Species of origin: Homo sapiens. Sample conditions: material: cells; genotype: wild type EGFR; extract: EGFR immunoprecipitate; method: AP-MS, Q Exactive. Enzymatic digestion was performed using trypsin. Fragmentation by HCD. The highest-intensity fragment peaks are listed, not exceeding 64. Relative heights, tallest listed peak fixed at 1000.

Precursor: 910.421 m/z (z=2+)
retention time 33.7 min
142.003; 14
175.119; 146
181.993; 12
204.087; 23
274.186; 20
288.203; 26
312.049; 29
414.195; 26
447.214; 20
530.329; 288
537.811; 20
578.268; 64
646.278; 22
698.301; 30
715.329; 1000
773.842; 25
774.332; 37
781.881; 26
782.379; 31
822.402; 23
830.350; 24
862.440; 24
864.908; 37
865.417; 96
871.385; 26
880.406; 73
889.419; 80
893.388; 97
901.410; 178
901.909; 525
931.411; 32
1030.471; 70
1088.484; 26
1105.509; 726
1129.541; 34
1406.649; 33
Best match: C(cam)PRNYVVTDHGSC(cam)VR
Confidence: 99%
Chemical formula: C74H118N26O24S2
Matched intensity: 78%
Source protein: Epidermal growth factor receptor (EGFR, P00533)
Observed mass: 1818.827 Da
Labelled peaks:
142.003; 14 "none"
175.119; 146 "y1"
181.993; 12 "none"
204.087; 23 "none"
274.186; 20 "y2"
288.203; 26 "none"
312.049; 29 "none"
414.195; 26 "b3"
447.214; 20 "none"
530.329; 288 "none"
537.811; 20 "none"
578.268; 64 "y5"
646.278; 22 "none"
698.301; 30 "y6-NH3"
715.329; 1000 "y6"
773.842; 25 "b13 2+"
774.332; 37 "none"
781.881; 26 "y13 2+"
782.379; 31 "y13 2+ iso1"
822.402; 23 "none"
830.350; 24 "y7"
862.440; 24 "none"
864.908; 37 "none"
865.417; 96 "none"
871.385; 26 "none"
880.406; 73 "none"
889.419; 80 "b7"
893.388; 97 "none"
901.410; 178 "precursor-H2O 2+"
901.909; 525 "precursor-NH3 2+"
931.411; 32 "y8"
1030.471; 70 "y9"
1088.484; 26 "b9-NH3"
1105.509; 726 "b9"
1129.541; 34 "y10"
1406.649; 33 "y12"